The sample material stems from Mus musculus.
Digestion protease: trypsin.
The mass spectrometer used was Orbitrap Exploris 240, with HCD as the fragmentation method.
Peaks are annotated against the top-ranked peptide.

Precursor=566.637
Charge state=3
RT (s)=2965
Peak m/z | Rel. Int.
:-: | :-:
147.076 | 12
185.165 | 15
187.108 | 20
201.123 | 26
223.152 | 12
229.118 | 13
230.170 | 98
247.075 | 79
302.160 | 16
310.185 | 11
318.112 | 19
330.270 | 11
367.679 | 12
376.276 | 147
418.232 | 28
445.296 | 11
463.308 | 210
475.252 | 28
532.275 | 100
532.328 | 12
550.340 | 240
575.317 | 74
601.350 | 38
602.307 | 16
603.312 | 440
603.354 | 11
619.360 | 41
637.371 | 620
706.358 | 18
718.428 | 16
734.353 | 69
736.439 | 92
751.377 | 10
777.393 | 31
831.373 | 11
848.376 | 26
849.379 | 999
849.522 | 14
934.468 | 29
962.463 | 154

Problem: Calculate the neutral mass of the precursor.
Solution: 1696.889 Da [(m/z − 1.00728) × 3].

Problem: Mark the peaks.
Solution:
- 187.108: internal VS
- 201.123: internal DL-28
- 223.152: y2-18(2+)
- 229.118: internal DL
- 230.170: tag ion
- 247.075: internal MD
- 310.185: y4-18(2+)
- 318.112: internal AMD
- 376.276: y1
- 418.232: b2
- 445.296: y2-18
- 463.308: y2
- 475.252: b3
- 532.275: b4
- 532.328: y3-18
- 550.340: y3
- 575.317: a5
- 603.312: b5
- 619.360: y4-18
- 637.371: y4
- 706.358: y12(2+)
- 718.428: y5-18
- 734.353: b6
- 736.439: y5
- 831.373: b7-18
- 849.379: b7
- 849.522: y6
- 934.468: a8
- 962.463: b8

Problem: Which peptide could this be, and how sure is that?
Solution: [TMT6plex]-GMGGAMDLVSSSK[TMT6plex] (very strong, 99%)

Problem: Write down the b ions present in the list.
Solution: b2, b3, b4, b5, b6, b7 and b8.

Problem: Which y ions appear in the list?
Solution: y1, y2, y3, y4, y5, y6 and y12.

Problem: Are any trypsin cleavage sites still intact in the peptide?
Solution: No.